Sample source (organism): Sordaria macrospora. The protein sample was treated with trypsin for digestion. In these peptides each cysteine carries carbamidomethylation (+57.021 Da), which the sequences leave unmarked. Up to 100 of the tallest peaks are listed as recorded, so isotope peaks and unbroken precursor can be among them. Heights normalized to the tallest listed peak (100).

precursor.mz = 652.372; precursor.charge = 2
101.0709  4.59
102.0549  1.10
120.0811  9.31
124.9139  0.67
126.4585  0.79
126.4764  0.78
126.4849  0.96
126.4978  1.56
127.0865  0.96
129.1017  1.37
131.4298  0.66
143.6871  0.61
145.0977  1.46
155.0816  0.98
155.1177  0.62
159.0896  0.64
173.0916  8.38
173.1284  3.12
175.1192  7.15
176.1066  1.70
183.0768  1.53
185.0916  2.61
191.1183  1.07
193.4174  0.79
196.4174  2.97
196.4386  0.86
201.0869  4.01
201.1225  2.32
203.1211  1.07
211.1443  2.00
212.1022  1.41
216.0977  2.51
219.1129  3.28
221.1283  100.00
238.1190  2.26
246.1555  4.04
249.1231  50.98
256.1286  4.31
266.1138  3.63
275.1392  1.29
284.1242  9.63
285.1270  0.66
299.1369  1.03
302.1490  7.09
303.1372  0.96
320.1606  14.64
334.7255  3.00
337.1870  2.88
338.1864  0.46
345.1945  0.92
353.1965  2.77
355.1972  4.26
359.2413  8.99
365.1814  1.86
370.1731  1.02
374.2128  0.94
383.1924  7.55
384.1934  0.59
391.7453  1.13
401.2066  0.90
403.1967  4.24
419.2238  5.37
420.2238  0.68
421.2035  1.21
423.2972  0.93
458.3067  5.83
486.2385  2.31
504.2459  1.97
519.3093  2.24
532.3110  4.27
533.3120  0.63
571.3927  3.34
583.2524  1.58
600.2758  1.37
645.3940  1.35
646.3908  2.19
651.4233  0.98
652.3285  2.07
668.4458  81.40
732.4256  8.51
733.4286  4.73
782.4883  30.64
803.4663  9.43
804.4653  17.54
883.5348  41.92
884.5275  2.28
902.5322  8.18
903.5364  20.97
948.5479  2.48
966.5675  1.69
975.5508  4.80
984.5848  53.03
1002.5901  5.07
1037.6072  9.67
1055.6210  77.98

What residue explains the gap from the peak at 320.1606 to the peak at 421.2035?
Taking the difference yields 101.0429, in agreement with threonine (T), residue mass 101.0477.

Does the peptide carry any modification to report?
No, nothing to report.

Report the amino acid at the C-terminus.
Arginine, symbol R.

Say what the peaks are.
175.1192 -> y1+ +R, 246.1555 -> y2+ +A, 359.2413 -> y3+ +L, 458.3067 -> y4+ +V, 571.3927 -> y5+ +L, 668.4458 -> y6+ +P, 334.7255 -> y6++, 782.4883 -> y7+ +N, 391.7453 -> y7++, 883.5348 -> y8+ +T, 984.5848 -> y9+ +T, 1055.6210 -> y10+ +A, 249.1231 -> b2+ +TF, 320.1606 -> b3+ +A, 421.2035 -> b4+ +T, 966.5675 -> y9-H2O+, 1037.6072 -> y10-H2O+, 519.3093 -> y10-H2O++, 302.1490 -> b3-H2O+, 403.1967 -> b4-H2O+, 504.2459 -> b5-H2O+, 221.1283 -> a2+, 145.0977 -> internal AT-CO, 155.0816 -> internal AT-H2O, 173.0916 -> internal AT, 191.1183 -> internal FA-CO, 211.1443 -> internal PL, 212.1022 -> internal NP, 216.0977 -> internal TN, 219.1129 -> internal FA, 423.2972 -> internal PLVL, 120.0811 -> imm. F

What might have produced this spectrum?
TFATTNPLVLAR
Probability: 0.99
Likely co-fragmented peptide: EATVVASLLGSGAK, 2+, precursor 651.87. Ions: 201.0869 -> b2+, 419.2238 -> y5+, 532.3110 -> y6+, 645.3940 -> y7+, 732.4256 -> y8+, 803.4663 -> y9+, 902.5322 -> y10+